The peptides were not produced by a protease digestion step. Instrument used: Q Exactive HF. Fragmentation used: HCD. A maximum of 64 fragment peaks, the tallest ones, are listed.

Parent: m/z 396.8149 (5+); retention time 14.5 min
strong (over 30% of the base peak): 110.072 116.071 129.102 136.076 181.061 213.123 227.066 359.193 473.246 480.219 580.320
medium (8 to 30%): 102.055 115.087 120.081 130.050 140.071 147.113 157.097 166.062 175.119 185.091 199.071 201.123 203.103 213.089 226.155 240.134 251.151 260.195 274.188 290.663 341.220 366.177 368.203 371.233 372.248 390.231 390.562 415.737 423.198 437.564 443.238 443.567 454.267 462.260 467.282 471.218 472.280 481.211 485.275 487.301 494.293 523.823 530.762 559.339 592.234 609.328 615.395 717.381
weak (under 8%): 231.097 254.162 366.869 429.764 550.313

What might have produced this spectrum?
KELTYQTEEDKKNVVR, secure, 99%

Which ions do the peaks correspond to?
y1+ 175.119 | y2+ 274.188 | y4+ 487.301 | y5+ 615.395 | y6++ 372.248 | y7++ 429.764 | y10++ 609.328 | b3+ 371.233 | b4+ 472.280 | y8-H2O++ 485.275 | b2-H2O+ 240.134 | b4-H2O+ 454.267 | immonium E 102.055 | immonium Y 136.076

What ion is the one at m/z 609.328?
The signal at m/z 609.328 corresponds to y10++, namely the last 10 residues (TEEDKKNVVR), charge 2+.